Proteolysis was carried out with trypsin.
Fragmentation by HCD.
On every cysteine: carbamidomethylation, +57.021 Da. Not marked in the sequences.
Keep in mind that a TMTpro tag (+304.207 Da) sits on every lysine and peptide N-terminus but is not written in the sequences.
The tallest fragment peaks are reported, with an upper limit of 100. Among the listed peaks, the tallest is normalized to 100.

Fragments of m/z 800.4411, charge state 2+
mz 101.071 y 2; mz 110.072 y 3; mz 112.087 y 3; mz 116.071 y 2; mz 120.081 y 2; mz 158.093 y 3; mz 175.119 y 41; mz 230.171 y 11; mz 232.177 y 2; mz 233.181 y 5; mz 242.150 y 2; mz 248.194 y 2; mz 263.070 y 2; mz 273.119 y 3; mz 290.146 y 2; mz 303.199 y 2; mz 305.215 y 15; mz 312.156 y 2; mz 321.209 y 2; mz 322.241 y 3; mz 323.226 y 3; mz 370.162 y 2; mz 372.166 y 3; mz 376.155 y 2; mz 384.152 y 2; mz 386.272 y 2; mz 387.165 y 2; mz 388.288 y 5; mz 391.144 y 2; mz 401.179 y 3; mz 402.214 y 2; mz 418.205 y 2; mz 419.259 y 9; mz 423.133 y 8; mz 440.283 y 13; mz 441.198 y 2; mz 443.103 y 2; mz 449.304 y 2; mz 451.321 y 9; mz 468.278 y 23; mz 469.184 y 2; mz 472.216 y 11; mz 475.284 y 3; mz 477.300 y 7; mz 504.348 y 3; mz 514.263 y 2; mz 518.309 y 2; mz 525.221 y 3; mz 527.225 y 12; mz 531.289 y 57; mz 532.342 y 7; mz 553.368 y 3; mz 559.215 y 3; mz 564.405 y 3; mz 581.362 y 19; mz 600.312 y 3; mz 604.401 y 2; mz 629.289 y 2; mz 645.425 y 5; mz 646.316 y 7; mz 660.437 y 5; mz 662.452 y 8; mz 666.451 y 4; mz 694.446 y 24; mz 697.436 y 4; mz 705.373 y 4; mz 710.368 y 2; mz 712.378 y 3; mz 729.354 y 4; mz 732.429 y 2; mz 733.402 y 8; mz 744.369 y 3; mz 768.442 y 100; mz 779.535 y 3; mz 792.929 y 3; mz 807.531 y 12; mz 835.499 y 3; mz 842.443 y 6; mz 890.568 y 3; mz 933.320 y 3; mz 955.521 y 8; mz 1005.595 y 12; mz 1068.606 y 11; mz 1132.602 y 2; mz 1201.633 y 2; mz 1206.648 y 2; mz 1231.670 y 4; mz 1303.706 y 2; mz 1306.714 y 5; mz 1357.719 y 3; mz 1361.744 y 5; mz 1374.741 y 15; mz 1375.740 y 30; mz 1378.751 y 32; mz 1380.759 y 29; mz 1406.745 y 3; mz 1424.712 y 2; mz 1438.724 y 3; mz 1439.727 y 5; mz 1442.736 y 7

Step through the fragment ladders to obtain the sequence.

The precursor has m/z 800.4411 and charge 2+, which gives a neutral mass of 1598.868 Da.

y-ion series, C-terminus onward, starting at 19.018 (water plus a proton):
y1 175.119: +156.101 = R
y2 290.146: +115.027 = D
y3 418.205: +128.059 = Q
y4 531.289: +113.084 = L/I
y5 646.316: +115.027 = D
y? 1132.602: +486.286 = a gap of unknown composition
Intact peptide (MH+) less the final y ion: 467.27 = Y with the terminal +304.21

b ladder (N-terminus first), start = proton (1.007):
b1 468.278: +467.271 = Y with the terminal +304.21
b2 581.362: +113.084 = L/I
b3 694.446: +113.084 = L/I
b4 807.531: +113.085 = L/I

Between the cleavages of b 807.531 and y 646.316, by the precursor mass: 147.04 = M(+15.99)

For the matched peptide, YLLLM[Oxidation]DLQDR, the calculated mass is 1598.866 Da. Caveat: nothing in these steps tells L from I.

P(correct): 99%
Fragment ions: immonium Q (101.071), immonium R-NH3 (112.087), y1-NH3 (158.093), y1 (175.119), y2-NH3 (273.119), y2 (290.146), intact tag (305.215), internal-LM[Oxidation]D (376.155), y3-NH3 (401.179), y3 (418.205), a1 (440.283), b1 (468.278), y4-NH3 (514.263), y4 (531.289), a2 (553.368), b2 (581.362), y5-NH3 (629.289), y5 (646.316), a3 (666.451), b3 (694.446), y6-CH4SO (729.354), precursor-CH4SO 2+ (768.442), a4 (779.535), b4 (807.531), y7-CH4SO (842.443), b5-CH4SO (890.568), y8-CH4SO (955.521), b6-CH4SO (1005.595), y9-CH4SO (1068.606), y9 (1132.602)